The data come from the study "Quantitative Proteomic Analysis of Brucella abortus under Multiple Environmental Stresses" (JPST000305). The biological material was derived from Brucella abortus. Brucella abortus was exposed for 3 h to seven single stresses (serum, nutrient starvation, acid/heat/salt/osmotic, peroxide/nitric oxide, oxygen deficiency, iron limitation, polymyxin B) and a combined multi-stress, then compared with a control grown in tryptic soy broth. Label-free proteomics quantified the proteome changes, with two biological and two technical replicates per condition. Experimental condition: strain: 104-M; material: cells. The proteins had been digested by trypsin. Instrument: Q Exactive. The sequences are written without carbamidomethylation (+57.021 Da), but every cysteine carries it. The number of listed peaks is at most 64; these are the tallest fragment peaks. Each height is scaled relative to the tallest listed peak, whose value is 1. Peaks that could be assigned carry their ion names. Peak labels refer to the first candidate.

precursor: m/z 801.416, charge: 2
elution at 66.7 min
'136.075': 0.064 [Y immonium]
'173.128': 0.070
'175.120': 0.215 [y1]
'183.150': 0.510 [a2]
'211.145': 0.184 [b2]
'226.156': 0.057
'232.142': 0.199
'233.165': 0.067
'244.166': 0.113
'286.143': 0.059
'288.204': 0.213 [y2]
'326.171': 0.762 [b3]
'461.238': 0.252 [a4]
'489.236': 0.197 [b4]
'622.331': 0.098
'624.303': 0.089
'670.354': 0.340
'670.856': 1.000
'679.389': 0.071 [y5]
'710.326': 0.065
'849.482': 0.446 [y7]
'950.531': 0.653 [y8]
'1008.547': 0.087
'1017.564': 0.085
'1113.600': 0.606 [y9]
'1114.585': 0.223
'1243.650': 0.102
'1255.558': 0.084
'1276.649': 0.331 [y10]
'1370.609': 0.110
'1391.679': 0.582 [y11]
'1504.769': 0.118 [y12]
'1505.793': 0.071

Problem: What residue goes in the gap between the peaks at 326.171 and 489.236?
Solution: That is a gap of 163.065, so it matches tyrosine (Y) (residue mass 163.063).

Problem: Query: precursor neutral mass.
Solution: The m/z less the proton mass (1.00728), all multiplied by 2, is 1600.817 Da.

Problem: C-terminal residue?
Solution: Arginine [R].

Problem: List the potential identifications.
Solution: PLDYYTGLVYEIR [firm, 99%]

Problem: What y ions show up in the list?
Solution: y1, y2, y5, y7, y8, y9, y10, y11 and y12.

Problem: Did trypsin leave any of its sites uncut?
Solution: None present.

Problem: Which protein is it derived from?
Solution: ATP phosphoribosyltransferase regulatory subunit (hisZ, Q579Q7), residues 317 to 329.

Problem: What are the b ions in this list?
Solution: b2, b3 and b4.